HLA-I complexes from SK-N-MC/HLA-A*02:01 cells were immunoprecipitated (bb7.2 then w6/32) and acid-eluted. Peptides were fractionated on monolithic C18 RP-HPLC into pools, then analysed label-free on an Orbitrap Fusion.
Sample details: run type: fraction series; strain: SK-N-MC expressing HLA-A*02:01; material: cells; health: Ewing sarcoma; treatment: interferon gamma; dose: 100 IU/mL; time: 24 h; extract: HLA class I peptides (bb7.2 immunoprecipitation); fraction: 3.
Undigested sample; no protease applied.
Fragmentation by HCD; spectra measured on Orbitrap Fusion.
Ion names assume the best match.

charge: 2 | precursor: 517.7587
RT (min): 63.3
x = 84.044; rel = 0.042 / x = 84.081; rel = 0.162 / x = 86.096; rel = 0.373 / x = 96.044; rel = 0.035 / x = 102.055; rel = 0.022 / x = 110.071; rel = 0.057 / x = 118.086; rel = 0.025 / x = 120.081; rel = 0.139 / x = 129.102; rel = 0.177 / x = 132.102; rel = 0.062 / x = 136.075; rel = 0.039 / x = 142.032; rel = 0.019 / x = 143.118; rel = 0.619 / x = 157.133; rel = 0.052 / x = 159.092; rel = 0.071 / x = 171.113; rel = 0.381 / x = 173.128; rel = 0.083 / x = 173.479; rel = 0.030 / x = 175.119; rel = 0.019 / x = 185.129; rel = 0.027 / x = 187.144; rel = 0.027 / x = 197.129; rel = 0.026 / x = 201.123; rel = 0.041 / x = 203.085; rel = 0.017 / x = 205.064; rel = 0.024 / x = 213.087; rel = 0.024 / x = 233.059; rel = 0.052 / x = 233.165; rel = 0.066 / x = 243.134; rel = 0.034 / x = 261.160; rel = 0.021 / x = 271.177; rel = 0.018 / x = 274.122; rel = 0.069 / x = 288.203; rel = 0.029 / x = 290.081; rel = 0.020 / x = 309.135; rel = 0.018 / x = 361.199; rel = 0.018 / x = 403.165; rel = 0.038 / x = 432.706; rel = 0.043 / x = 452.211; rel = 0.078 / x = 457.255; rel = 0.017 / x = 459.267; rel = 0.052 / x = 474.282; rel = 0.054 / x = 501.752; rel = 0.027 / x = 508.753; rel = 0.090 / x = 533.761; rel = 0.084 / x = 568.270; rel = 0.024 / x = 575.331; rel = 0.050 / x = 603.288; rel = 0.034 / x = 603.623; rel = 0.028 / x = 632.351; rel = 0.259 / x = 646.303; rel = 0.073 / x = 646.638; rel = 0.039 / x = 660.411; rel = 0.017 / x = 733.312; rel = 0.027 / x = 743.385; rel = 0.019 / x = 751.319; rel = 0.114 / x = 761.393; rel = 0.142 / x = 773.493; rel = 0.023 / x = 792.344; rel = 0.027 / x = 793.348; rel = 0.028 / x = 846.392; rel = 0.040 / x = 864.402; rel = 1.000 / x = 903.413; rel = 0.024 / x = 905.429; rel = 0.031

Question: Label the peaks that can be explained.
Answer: 132.102 [y_1 +L], 288.203 [y_2 +R], 474.282 [y_3 +W], 575.331 [y_4 +T], 632.351 [y_5 +G], 761.393 [y_6 +E], 864.402 [y_7 +C], 432.706 [y_7^2], 171.113 [b_2 +AV], 274.122 [b_3 +C], 403.165 [b_4 +E], 903.413 [b_8], 452.211 [b_8^2], 271.177 [y_2-NH3], 457.255 [y_3-NH3], 743.385 [y_6-H2O], 846.392 [y_7-H2O], 143.118 [a_2], 508.753 [precursor-H2O^2], 203.085 [internal-VC], 205.064 [internal-CE-CO], 233.059 [internal-CE], 290.081 [internal-CEG], 84.044 [imm E-H2O], 86.096 [imm L/I], 102.055 [imm E], 159.092 [imm W]

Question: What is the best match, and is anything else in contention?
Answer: AVCEGTWRL
Confidence: confident
Competing matches: none close

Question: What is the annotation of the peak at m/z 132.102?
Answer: Peak at m/z 132.102, assigned y_1: the last residue (L), charge 1+.

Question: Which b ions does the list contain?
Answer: b2, b3, b4 and b8.